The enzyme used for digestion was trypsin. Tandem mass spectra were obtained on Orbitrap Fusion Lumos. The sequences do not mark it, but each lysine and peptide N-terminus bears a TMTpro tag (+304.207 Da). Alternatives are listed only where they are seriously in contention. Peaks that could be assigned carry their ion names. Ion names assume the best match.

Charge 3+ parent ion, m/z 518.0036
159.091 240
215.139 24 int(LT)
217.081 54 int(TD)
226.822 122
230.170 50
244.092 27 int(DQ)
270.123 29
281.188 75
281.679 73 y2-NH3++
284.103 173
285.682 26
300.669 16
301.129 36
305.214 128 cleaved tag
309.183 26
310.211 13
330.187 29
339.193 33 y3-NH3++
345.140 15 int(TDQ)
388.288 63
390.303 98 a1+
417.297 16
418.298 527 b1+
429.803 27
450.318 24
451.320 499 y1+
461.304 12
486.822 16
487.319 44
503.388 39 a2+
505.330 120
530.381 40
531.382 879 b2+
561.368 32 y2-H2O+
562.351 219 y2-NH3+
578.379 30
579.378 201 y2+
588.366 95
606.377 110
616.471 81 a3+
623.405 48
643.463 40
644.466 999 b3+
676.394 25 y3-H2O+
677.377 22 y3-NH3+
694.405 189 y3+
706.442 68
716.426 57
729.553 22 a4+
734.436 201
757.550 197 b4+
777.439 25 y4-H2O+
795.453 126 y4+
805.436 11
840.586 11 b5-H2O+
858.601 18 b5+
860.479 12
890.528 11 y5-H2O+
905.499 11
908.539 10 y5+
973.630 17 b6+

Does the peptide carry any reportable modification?
No, there is none to report.

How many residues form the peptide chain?
Peptide length = 8 residues.

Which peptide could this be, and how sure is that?
LLLLTDQK, near certain, 99%